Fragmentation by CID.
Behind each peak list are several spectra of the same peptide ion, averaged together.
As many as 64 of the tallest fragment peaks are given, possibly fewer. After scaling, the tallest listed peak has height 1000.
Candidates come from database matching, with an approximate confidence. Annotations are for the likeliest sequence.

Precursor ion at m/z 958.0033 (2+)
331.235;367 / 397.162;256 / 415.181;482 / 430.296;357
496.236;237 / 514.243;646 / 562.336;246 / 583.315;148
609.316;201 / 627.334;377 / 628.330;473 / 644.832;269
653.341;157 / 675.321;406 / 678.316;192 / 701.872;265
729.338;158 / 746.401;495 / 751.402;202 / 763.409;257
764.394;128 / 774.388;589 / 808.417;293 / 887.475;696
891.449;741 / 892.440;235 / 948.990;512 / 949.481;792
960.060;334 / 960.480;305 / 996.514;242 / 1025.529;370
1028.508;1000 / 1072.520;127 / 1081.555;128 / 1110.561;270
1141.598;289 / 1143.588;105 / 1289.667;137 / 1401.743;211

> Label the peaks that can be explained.
331.235 = y3 | 397.162 = b4-H2O | 415.181 = b4 | 430.296 = y4 | 496.236 = b5-H2O | 514.243 = b5 | 609.316 = b6-H2O | 627.334 = b6 | 644.832 = y12(2+) | 746.401 = a7 | 763.409 = y7 | 774.388 = b7 | 808.417 = y15(2+) | 887.475 = b8 | 891.449 = y9 | 892.440 = y9 13C | 948.990 = p-H2O(2+) | 949.481 = p-NH3(2+) | 1028.508 = y10 | 1081.555 = b10 | 1141.598 = y11 | 1401.743 = y13

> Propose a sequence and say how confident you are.
EAVDVLFLHGASDMVIAK
Estimated probability: 0.99

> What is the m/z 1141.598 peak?
m/z 1141.598 represents y11, namely the last 11 residues (LHGASDMVIAK), charge 1+.